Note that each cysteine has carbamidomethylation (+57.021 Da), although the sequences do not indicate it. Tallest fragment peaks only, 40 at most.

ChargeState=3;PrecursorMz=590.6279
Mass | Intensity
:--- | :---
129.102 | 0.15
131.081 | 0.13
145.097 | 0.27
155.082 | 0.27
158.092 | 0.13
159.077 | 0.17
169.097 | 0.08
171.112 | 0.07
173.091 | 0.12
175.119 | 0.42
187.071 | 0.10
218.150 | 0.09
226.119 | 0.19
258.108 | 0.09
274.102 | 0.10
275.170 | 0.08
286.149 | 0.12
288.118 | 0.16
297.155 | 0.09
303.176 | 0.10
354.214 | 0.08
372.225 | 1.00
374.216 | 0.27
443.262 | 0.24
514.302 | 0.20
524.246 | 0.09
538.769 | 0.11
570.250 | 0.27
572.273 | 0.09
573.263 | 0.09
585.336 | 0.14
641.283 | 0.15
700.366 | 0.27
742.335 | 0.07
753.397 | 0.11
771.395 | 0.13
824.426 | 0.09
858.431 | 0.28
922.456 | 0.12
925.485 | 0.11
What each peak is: 218.150: y2 +AK; 275.170: y3 +G; 372.225: y4 +P; 443.262: y5 +A; 514.302: y6 +A; 585.336: y7 +A; 700.366: y8 +D; 771.395: y9 +A; 858.431: y10 +S; 173.091: b2 +TA; 742.335: b9; 129.102: y1-H2O; 354.214: y4-H2O; 753.397: y9-H2O; 155.082: b2-H2O; 145.097: a2; 131.081: int. TG-CO; 159.077: int. TG; 169.097: int. AP; 171.112: int. AV; 187.071: int. AD; 226.119: int. APG; 258.108: int. ADA; 274.102: int. SAD; 297.155: int. AAPG
Matches: {"TAPTGAGADAVSADAAAPGAK": 0.99}
Modified residues: none
Calculated mass: 1768.8592 Da
Error: +1.5 ppm
Matched intensity: 66%
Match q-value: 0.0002
Precursor neutral mass: 1768.862 Da

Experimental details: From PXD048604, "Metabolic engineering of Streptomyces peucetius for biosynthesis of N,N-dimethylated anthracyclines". Material from Streptomyces peucetius subsp. caesius was analysed. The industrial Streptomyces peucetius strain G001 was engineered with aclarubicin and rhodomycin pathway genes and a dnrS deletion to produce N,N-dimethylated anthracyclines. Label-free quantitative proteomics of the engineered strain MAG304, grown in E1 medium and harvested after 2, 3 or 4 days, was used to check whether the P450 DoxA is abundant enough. Proteins were cut into peptides with trypsin. The fragmentation method was HCD, and the measurements were made on Q Exactive HF.